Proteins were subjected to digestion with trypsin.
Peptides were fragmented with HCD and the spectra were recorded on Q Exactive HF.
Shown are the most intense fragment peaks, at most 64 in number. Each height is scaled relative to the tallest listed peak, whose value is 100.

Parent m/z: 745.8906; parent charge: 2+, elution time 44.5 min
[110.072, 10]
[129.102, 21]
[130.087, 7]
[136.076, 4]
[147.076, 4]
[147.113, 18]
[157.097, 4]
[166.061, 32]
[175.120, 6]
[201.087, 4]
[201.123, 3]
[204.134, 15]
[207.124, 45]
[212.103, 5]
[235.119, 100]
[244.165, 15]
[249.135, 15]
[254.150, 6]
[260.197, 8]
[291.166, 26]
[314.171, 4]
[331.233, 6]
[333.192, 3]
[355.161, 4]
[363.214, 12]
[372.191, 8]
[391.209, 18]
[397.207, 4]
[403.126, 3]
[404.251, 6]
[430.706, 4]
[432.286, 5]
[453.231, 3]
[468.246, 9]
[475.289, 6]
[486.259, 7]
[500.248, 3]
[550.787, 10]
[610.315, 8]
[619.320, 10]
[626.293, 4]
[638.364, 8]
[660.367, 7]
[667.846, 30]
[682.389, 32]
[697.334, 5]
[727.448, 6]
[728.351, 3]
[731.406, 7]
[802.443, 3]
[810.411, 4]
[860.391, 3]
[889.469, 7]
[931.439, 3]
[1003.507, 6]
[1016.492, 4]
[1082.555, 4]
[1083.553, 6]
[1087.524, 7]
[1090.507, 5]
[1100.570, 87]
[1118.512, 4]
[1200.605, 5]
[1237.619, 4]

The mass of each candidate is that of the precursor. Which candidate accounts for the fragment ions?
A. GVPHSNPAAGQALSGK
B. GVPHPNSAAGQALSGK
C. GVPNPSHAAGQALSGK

Answer: B, GVPHPNSAAGQALSGK. Tally of matched b and y ions: 19 for A, 21 for B and 16 for C.

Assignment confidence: 99%
Peak labels:
y1: 147.113
y2: 204.134
y3: 291.166
y4: 404.251
y5: 475.289
y7: 660.367
y8: 731.406
y9: 802.443
y10: 889.469
y11: 1003.507
y12: 1100.570
y12^2: 550.787
y13: 1237.619
y13^2: 619.320
y14^2: 667.846
b2: 157.097
b3: 254.150
b4: 391.209
b11: 1016.492
b12: 1087.524
b13: 1200.605
y1-NH3: 130.087
y12-H2O: 1082.555
y12-NH3: 1083.553
y13-H2O^2: 610.315
a2: 129.102
a4: 363.214
int(LS): 201.123
int(PH-CO): 207.124
int(PN): 212.103
int(PH): 235.119
immonium H: 110.072